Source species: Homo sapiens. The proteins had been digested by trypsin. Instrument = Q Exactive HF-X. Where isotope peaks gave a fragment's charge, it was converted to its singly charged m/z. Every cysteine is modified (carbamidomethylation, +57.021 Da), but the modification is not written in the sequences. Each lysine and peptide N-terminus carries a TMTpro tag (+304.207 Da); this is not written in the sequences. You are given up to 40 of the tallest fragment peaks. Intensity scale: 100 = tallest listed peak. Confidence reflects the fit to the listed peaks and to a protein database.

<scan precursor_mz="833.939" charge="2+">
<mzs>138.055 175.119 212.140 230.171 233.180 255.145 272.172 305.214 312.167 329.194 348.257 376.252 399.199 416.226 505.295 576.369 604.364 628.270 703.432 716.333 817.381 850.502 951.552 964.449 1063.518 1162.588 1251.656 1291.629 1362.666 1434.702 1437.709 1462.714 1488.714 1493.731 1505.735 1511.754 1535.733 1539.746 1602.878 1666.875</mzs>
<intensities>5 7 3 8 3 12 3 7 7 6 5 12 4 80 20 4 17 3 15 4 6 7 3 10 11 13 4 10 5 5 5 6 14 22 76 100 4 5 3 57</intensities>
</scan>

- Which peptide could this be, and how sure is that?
  AEVVFTANDSGPR (0.99)

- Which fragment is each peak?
  y(1) 175.119; y(2)-NH3 255.145; y(2) 272.172; whole tag 305.214; y(3)-NH3 312.167; y(3) 329.194; a(1) 348.257; b(1) 376.252; y(4)-NH3 399.199; y(4) 416.226; b(2) 505.295; a(3) 576.369; b(3) 604.364; y(6)-NH3 628.270; b(4) 703.432; y(7) 716.333; y(8) 817.381; b(5) 850.502; b(6) 951.552; y(9) 964.449; y(10) 1063.518; y(11) 1162.588; b(9) 1251.656; y(12) 1291.629; precursor 1666.875

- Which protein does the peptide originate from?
  Transthyretin (TTR, P02766), residues 111 to 123 (other genes whose proteins hold it: 1).

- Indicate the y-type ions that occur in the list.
  y1, y2, y3, y4, y7, y8, y9, y10, y11 and y12.